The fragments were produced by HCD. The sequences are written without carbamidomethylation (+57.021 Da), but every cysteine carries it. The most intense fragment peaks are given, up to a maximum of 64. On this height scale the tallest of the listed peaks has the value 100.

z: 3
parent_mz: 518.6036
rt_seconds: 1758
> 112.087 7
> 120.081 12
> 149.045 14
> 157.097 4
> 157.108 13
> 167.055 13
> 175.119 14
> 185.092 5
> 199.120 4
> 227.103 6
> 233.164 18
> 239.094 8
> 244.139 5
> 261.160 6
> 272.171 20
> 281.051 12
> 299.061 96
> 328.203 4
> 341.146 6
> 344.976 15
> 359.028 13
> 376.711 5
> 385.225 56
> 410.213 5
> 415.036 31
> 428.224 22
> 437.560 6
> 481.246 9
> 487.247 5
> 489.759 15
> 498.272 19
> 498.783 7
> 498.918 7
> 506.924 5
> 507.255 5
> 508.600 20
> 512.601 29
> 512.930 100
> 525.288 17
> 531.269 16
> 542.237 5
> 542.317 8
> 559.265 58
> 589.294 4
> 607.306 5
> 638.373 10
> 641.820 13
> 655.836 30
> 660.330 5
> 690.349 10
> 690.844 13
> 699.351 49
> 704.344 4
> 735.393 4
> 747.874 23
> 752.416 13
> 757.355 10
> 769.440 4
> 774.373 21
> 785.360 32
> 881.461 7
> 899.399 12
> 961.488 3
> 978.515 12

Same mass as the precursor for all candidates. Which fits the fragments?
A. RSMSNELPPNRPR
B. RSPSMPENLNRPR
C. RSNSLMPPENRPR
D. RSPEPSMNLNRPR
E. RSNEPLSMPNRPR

B fits best. Tally of matched b and y ions: 8 for A, 17 for B, 8 for C, 14 for D and 8 for E.

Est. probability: 99%
Fragment annotation: 175.119 y(1), 272.171 y(2), 542.317 y(4), 328.203 y(5)^2+, 769.440 y(6), 385.225 y(6)^2+, 498.272 y(8)^2+, 607.306 y(10)^2+, 655.836 y(11)^2+, 437.560 y(11)^3+, 699.351 y(12)^2+, 244.139 b(2), 428.224 b(4), 559.265 b(5), 785.360 b(7), 899.399 b(8), 641.820 b(11)^2+, 690.349 b(12)^2+, 157.108 y(1)-18, 525.288 y(4)-17, 638.373 y(5)-17, 752.416 y(6)-17, 376.711 y(6)-17^2+, 881.461 y(7)-17, 978.515 y(8)-17, 489.759 y(8)-17^2+, 690.844 y(12)-17^2+, 410.213 b(4)-18, 542.237 b(5)-17, 531.269 a(5), 512.601 prec-18^3+, 512.930 prec-17^3+, 157.097 internal SP-28, 185.092 internal SP, 227.103 internal PE, 341.146 internal PEN, 112.087 imm R-17